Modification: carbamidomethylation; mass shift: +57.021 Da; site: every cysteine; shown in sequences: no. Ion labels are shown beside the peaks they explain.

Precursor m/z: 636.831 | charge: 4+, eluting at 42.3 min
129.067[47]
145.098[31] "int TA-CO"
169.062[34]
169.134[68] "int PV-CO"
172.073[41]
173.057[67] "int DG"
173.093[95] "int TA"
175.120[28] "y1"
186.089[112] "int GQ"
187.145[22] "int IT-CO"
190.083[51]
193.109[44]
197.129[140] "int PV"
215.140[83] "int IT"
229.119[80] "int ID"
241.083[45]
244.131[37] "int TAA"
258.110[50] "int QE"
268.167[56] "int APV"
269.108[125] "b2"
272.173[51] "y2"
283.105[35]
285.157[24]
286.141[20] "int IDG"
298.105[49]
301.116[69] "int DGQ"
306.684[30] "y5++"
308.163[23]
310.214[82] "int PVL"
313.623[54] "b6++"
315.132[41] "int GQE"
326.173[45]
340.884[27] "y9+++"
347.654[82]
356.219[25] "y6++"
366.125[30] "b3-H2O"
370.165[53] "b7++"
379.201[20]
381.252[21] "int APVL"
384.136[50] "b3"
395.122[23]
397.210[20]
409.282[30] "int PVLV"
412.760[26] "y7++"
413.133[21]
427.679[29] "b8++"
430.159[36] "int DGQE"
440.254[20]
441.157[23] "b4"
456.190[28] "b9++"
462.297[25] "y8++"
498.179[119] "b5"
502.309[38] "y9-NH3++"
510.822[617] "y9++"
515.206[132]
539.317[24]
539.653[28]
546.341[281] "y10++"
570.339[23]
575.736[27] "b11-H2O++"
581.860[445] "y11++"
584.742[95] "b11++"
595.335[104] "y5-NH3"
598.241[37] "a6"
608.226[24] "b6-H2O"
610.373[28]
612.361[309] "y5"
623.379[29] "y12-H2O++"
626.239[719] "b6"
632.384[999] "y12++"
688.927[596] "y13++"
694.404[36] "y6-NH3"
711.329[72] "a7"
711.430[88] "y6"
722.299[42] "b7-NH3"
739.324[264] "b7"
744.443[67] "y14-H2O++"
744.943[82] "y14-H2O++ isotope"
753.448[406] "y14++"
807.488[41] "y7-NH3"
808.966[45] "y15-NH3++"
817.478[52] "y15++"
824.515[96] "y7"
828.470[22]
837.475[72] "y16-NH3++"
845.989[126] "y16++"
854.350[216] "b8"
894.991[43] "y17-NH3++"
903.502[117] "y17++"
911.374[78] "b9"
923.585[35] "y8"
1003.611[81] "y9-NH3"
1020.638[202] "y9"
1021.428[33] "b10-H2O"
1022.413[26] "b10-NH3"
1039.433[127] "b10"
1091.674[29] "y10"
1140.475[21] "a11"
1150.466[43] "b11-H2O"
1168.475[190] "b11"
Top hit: HMDGGQIDGQEITAAPVLVPSRPR [confident]
Formula: C108H178N34O35S
Theoretical neutral mass: 2543.2915 Da
Matched intensity: 91%
Taxon: Trichoplusia ni
Neutral mass: 2543.295 Da

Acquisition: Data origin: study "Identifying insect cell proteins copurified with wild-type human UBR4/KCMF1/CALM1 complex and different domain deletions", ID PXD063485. Source organism: Trichoplusia ni. The sample: strain: High Five cells; material: purified recombinant human UBR4/KCMF1/CALM1 complex with copurified insect proteins; extract: HisTrap affinity and size-exclusion purification. Protein cleavage by trypsin. Note that the data were acquired on Orbitrap Exploris 480 with HCD fragmentation.